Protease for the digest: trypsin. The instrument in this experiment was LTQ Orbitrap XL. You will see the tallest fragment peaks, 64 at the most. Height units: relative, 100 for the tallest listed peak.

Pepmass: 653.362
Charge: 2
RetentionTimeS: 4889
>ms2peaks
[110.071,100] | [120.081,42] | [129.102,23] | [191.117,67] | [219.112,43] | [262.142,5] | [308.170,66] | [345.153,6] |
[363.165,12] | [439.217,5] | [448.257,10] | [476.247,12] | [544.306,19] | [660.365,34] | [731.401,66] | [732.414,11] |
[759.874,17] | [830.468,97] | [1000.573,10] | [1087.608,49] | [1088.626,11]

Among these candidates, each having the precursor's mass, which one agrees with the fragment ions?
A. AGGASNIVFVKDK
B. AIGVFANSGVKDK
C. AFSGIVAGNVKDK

C

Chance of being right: 0.99
Peak identities: 830.468 -> y8+, 191.117 -> a2+, 731.401 -> y7+, 1087.608 -> y11+, 219.112 -> b2+, 120.081 -> Imm-F, 660.365 -> y6+, 129.102 -> y1-H2O+, 544.306 -> y11++, 363.165 -> b4+, 476.247 -> b5+, 448.257 -> a5+, 1000.573 -> y10+, 345.153 -> b4-H2O+, 262.142 -> y2+